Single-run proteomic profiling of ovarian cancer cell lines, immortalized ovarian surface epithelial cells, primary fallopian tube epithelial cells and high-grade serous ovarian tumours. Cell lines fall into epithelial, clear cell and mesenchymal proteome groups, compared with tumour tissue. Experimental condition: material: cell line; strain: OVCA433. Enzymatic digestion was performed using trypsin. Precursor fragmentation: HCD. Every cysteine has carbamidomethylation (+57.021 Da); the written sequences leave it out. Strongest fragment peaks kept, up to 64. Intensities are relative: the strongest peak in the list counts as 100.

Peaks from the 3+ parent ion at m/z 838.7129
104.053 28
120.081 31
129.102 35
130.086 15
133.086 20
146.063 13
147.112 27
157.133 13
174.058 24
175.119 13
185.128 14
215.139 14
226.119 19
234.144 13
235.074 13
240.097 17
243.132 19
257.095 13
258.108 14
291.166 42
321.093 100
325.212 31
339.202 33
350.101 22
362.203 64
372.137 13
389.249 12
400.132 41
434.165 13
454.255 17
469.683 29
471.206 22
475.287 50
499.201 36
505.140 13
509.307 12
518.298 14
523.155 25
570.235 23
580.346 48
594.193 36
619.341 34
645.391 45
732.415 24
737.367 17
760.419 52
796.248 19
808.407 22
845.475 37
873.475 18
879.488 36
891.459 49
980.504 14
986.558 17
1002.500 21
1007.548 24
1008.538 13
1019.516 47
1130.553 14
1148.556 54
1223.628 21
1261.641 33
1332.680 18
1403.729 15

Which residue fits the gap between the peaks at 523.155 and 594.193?
The distance between the peaks is 71.038, which fits the residue mass of alanine (A), 71.037.

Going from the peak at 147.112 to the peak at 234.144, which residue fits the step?
The gap amounts to 87.032; the matching residue is serine (S) at residue mass 87.032.

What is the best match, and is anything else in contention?
* (ac)-MM(ox)SDASDMLAAALEQMDGIIAGSK [good, 85%]
* (ac)-M(ox)MSDASDMLAAALEQMDGIIAGSK [speculative, 10%]
The fragments leave the site open.

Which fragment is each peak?
321.09 b2; 362.20 y4; 1148.56 y11; 760.42 y8; 475.29 y5; 891.46 y9; 1019.52 y10; 645.39 y7; 291.17 y3; 594.19 b5; 129.10 y1-H2O; 1261.64 y12; 104.05 imm M; 147.11 y1; 523.16 b4; 174.06 b1; 350.10 internal M(ox)SD; 796.25 b7; 243.13 internal LE; 1332.68 y13; 240.10 internal EQ-H2O; 130.09 y1-NH3; 1403.73 y14; 258.11 internal EQ; 215.14 internal LE-CO; 185.13 internal LA; 1130.55 y11-H2O; 146.06 a1; 157.13 internal LA-CO; 505.14 b4-H2O; 257.10 b2-CH4SO; 234.14 y2; 235.07 internal M(ox)S

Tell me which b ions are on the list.
b1, b2, b4, b5 and b7.

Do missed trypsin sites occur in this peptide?
No missed sites.